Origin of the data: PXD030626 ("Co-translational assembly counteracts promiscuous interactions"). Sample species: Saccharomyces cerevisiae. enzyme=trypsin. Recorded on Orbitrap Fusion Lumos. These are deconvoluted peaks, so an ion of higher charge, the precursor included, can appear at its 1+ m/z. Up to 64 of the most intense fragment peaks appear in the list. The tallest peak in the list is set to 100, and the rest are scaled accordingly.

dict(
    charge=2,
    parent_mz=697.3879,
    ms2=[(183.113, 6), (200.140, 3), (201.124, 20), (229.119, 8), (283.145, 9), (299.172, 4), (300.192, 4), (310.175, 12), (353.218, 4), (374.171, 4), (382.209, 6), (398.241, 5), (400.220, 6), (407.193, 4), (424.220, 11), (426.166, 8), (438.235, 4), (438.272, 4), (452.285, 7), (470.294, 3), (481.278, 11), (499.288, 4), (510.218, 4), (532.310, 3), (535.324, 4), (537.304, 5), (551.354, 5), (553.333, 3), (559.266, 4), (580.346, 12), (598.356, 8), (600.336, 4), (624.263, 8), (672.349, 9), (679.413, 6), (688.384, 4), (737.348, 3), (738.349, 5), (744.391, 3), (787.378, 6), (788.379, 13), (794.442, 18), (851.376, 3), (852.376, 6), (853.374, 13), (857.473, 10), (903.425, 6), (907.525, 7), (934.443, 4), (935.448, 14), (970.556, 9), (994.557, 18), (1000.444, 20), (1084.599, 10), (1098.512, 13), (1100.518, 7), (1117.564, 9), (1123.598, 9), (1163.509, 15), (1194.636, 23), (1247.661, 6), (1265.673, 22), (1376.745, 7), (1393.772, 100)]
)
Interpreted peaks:
b2-NH3	183.113
b2	200.140
y2	310.175
b4-H2O	382.209
b4	400.220
y3-NH3	407.193
y3	424.220
y4	537.304
b6	600.336
parent-H2O^2+	688.384
b8	744.391
y7	794.442
b9	857.473
y8	907.525
b10	970.556
y9	994.557
b11	1084.599
y10	1123.598
y11	1194.636
b12	1247.661
y12	1265.673
parent	1393.772
Match: KAAESLGSLLNYK, 0.99
Cleavages seen: 11 of 12
From protein: Urea amidolyase (DUR1,2, P32528)
Protein's organism: Saccharomyces cerevisiae
Neutral mass: 1392.761 Da
Residues the ladder does not order: G7-S8